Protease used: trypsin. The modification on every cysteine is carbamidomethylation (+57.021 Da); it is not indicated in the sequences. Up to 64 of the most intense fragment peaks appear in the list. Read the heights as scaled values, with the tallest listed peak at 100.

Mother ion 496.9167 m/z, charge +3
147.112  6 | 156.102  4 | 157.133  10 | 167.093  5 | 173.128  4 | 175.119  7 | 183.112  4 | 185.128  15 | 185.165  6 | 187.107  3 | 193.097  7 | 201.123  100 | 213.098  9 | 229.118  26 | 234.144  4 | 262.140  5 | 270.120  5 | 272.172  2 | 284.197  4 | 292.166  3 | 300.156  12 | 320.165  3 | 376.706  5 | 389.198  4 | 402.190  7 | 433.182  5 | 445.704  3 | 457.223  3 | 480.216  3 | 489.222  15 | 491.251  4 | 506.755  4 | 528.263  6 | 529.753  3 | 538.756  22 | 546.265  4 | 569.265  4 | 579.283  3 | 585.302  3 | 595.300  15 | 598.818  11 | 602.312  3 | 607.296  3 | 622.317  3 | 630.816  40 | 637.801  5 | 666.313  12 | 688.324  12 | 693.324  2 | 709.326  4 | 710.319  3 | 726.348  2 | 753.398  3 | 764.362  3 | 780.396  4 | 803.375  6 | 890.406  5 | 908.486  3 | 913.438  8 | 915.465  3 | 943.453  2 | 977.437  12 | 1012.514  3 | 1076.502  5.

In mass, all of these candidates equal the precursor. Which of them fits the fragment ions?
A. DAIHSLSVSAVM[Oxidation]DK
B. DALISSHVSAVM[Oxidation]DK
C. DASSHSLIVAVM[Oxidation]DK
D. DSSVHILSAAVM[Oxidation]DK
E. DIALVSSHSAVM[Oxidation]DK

Which one? E, DIALVSSHSAVM[Oxidation]DK. The number of matched b and y ions is 7 for A, 9 for B, 4 for C, 6 for D and 17 for E.

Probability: 0.99
Identified fragments: y1 (147.112); y2 (262.140); y5 (579.283); y6 (666.313); y7 (803.375); y7++ (402.190); y8 (890.406); y8++ (445.704); y9 (977.437); y9++ (489.222); y10 (1076.502); y10++ (538.756); y11++ (595.300); y12++ (630.816); b2 (229.118); b3 (300.156); b10++ (491.251); y6-CH4SO (602.312); y9-CH4SO (913.438); y9-CH4SO++ (457.223); y9-H2O++ (480.216); y10-CH4SO++ (506.755); y10-H2O++ (529.753); y12-CH4SO++ (598.818); a2 (201.123); IA-CO internal (157.133); IA internal (185.128); VS internal (187.107); ALV internal (284.197)